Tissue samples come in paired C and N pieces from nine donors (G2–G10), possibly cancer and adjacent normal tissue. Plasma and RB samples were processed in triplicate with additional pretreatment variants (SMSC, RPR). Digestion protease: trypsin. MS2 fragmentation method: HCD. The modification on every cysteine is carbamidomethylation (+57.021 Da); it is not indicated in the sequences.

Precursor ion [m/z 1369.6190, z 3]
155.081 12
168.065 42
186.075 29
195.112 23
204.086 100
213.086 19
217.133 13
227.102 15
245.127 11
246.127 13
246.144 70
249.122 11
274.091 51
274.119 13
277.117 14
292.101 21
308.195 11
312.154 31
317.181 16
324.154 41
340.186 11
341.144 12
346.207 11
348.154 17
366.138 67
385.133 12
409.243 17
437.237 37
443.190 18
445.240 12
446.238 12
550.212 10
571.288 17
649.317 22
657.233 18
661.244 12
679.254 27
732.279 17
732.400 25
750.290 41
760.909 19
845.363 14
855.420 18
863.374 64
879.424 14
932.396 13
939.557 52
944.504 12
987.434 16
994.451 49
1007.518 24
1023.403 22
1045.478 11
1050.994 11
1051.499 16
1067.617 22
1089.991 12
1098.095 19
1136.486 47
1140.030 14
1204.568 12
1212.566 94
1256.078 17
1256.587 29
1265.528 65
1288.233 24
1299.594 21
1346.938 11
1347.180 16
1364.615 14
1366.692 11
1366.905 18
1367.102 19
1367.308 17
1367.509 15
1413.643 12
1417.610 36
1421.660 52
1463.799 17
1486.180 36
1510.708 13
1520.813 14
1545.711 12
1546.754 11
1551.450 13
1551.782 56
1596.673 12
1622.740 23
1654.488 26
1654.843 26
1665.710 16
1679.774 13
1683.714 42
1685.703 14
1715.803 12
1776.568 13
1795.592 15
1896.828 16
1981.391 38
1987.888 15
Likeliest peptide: ADDTFEALCIEPFSSPPELPDVMKPQDSGSSANEQAVQ
Chance of being right: 0.90
Elemental formula: C175H268N44O66S2 | Calculated mass: 4105.8409 Da | Mass error: -1.4 ppm | Intensity explained: 48% | Bond coverage: 17 of 37 | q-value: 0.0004 | Observed mass: 4105.835 Da
Matched peaks: 1212.566 = y23^2 | 246.144 = y2 | 1265.528 = b11 | 863.374 = b8 | 1421.660 = y27^2 | 994.451 = y19^2 | 1136.486 = b10 | 1683.714 = b15 | 750.290 = b7 | 324.154 = int PPE | 437.237 = int PPEL | 1417.610 = y14 | 1486.180 = y28^2 | 312.154 = int PDV | 1256.587 = y24^2 iso1 | 679.254 = b6 | 1622.740 = y30^2 | 649.317 = int PPELPD | 1023.403 = b9 | 1299.594 = y25^2 | 443.190 = int ANEQ | 348.154 = int FEA | 1256.078 = y24^2 | 732.279 = b7-H2O | 571.288 = int PDVMK | 317.181 = y3 | 1051.499 = y20^2 iso1 | 1665.710 = b15-H2O | 1987.888 = y19 | 845.363 = b8-H2O | 1364.615 = y26-NH3^2 | 445.240 = y4 | 385.133 = b4-H2O | 1545.711 = y15 | 661.244 = b6-H2O | 341.144 = int PQD | 1596.673 = b14 | 1050.994 = y20^2 | 340.186 = int IEP | 550.212 = b5